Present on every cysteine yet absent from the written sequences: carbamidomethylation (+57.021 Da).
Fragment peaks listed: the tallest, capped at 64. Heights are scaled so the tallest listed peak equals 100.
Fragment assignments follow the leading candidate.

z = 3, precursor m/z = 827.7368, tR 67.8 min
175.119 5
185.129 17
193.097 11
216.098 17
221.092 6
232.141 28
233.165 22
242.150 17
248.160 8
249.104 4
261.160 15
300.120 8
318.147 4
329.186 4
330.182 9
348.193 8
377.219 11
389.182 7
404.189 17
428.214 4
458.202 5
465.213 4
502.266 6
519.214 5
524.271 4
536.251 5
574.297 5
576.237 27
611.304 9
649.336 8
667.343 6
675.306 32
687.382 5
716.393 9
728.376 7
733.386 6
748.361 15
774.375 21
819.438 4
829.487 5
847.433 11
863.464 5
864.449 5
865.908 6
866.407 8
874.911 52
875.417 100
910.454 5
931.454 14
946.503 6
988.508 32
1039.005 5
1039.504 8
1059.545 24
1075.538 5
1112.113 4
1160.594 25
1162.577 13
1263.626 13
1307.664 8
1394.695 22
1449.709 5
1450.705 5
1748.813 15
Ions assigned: b2 (185.13) | b3 (242.15) | y2 (248.16) | PSD internal (300.12) | SQL internal (329.19) | y4 (524.27) | y5 (611.30) | b7 (733.39) | y6 (748.36) | y7 (847.43) | y15-H2O 2+ (865.91) | y15-NH3 2+ (866.41) | y15 2+ (874.91) | y15 2+ M+1 (875.42) | y16 2+ (931.45) | y8 (946.50) | y18 2+ (1039.01) | y18 2+ M+1 (1039.50) | y9 (1075.54) | y10 (1162.58) | y11 (1263.63) | y12 (1449.71) | y12 M+1 (1450.71) | y15 (1748.81)
ID: ALGYSQLPSDWTSEVVHSFETK 0.99
PTMs: none | Monoisotopic mass: 2480.1860 Da | Precursor error: +1.0 ppm | Share of listed intensity explained: 44% | Species: Photorhabdus laumondii | Stretches of unproven order: A1-L2, S5-Q6, P8-D10, F19-E20, T21-K22

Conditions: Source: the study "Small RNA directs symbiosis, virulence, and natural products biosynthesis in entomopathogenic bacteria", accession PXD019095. Species of origin: Photorhabdus laumondii. Enzymatic digestion was performed using trypsin. Acquisition instrument: Q Exactive.